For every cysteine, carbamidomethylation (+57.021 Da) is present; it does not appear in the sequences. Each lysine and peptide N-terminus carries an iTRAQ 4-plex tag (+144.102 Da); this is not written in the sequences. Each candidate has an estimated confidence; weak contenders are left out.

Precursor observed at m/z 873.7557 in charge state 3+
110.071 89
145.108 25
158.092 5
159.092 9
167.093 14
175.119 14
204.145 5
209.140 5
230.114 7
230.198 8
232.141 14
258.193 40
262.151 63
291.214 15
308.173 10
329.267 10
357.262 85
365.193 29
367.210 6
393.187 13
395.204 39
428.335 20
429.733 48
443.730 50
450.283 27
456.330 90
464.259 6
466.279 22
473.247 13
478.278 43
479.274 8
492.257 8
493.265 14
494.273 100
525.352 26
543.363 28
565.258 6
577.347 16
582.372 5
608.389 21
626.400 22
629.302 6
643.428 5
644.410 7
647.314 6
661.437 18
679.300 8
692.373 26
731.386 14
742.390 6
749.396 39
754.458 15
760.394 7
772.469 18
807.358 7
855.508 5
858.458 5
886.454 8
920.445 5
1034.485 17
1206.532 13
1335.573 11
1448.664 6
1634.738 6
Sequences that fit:
1. SYVPTGHVWLEGDNLQNSTDSR - 99%
Formula: C110[13C]3H171N32[15N]O39 | Theoretical neutral mass: 2618.2483 Da | Intensity explained: 48% | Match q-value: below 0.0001 | Protein: Mitochondrial inner membrane protease subunit 1 (Immp1l, Q9CQU8) | Protein positions: 106-127 | Order taken from the database: P4-T5, G12-D13, S18-D20
Interpreted peaks: 110.071 immonium H | 145.108 intact tag | 158.092 y1-NH3+ | 159.092 immonium W | 175.119 y1+ | 204.145 a1+ | 232.141 b1+ | 262.151 y2+ | 367.210 a2+ | 393.187 internal PTGH | 395.204 b2+ | 443.730 b7++ | 466.279 a3+ | 492.257 internal PTGHV | 493.265 b8++ | 494.273 b3+ | 565.258 y5+ | 679.300 y6+ | 692.373 b5+ | 731.386 b6-H2O+ | 749.396 b6+ | 807.358 y7+ | 858.458 a7+ | 886.454 b7+ | 920.445 y8+ | 1034.485 y9+ | 1206.532 y11+ | 1335.573 y12+ | 1448.664 y13+ | 1634.738 y14+

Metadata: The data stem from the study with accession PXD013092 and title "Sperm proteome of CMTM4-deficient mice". Sample source (organism): Mus musculus. The sample: material: sperm; itraq mix: Cmtm4 knockout and wild type. Enzyme: trypsin. Data were collected on Q Exactive.